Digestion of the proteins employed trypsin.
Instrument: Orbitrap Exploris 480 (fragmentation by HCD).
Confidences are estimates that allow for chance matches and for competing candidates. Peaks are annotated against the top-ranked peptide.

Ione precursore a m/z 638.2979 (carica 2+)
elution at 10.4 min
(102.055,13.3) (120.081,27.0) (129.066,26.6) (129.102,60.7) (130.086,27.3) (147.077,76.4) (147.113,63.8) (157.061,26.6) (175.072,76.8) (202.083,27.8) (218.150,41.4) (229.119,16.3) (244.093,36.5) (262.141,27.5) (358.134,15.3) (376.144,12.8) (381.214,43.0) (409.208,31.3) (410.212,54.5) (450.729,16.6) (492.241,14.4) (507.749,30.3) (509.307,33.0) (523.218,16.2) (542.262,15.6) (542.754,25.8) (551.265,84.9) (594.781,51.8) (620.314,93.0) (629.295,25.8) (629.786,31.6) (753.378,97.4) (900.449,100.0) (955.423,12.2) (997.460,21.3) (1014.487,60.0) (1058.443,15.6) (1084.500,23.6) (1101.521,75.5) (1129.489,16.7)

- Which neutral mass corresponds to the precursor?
  The value is 1274.581 Da, the product of (m/z − 1.00728) and 2.

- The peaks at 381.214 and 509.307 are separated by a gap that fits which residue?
  The step is 128.093; lysine (K) has residue mass 128.095 and matches it.

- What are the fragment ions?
  147.113 [y1 +K]; 218.150 [y2 +A]; 381.214 [y3 +Y]; 509.307 [y4 +K]; 753.378 [y6 +DE]; 900.449 [y7 +F]; 450.729 [y7^2]; 1014.487 [y8 +N]; 507.749 [y8^2]; 1101.521 [y9 +S]; 551.265 [y9^2]; 594.781 [y10^2 +S]; 175.072 [b2 +SS]; 376.144 [b4 +SN]; 523.218 [b5 +F]; 1058.443 [b9]; 1129.489 [b10 +A]; 129.102 [y1-H2O]; 130.086 [y1-NH3]; 997.460 [y8-NH3]; 1084.500 [y9-NH3]; 542.262 [y9-H2O^2]; 542.754 [y9-NH3^2]; 157.061 [b2-H2O]; 244.093 [b3-H2O]; 358.134 [b4-H2O]; 147.077 [a2]; 629.295 [parent-H2O^2]; 629.786 [parent-NH3^2]; 202.083 [int SN]; 102.055 [imm E]; 120.081 [imm F]

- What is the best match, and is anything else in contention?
  SSSNFDEKYAK
Reliability: 0.99

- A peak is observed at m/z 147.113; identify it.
  Assignment for m/z 147.113: y1, i.e. the last residue (K), charge 1+.

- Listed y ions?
  y1, y2, y3, y4, y6, y7, y8, y9 and y10.